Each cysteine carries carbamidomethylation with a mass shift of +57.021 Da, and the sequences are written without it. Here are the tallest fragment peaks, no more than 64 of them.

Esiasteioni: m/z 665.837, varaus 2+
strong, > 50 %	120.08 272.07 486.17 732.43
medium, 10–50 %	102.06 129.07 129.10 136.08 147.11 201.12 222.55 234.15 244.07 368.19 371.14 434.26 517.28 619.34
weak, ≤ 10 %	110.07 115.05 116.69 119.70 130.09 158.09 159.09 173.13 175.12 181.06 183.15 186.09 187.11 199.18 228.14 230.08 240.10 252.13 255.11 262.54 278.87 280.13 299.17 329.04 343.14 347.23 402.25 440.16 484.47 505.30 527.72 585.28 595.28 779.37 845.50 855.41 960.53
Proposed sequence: [Gln->pyro-Glu]-QCVDIINASISK
Confidence: firm
Next best: nothing close
Elemental formula: C56H95N15O20S
Monoisotopic mass: 1329.6599 Da
Explained intensity: 58%
Bond coverage: 10 of 11
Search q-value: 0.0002
From protein: Cobalamin-independent methionine synthase MetE C-terminal/archaeal domain-containing protein (SMACR_06023, A0A8S8ZCZ2)
Protein's organism: Sordaria macrospora
Precursor neutral mass: 1329.659 Da
Peak annotations:
y1-H2O+ 129.10
y1-NH3+ 130.09
y1+ 147.11
int NA-CO 158.09
int SI-CO 173.13
int NA 186.09
int SI 201.12
int IN 228.14
y2+ 234.15
a2+ 244.07
b2+ 272.07
int INA 299.17
a3+ 343.14
y3+ 347.23
b3+ 371.14
y4+ 434.26
b4+ 486.17
y5+ 505.30
y6+ 619.34
y7+ 732.43
y8+ 845.50
y9+ 960.53

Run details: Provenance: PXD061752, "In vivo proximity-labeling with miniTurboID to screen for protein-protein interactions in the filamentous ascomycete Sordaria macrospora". The biological source of the sample is Sordaria macrospora. Proximity labeling (BioID) with a smaller miniTurboID biotin ligase was tested in the filamentous fungus Sordaria macrospora, using the STRIPAK interactor SCI1 as bait. Strains expressing SCI1-TurboID, SCI1-miniTurboID (complementing a sci1 deletion) or free TurboID (control) were grown in three biological replicates, and biotinylated proteins were enriched and identified by label-free LC-MS. Recorded for this sample: material: mycelium, biotin affinity-enriched proteins; medium: Biomalt maize medium. Digestion protease: trypsin. The mass spectrometer was Q Exactive HF. Charge deconvolution was applied to those fragments whose charge was readable.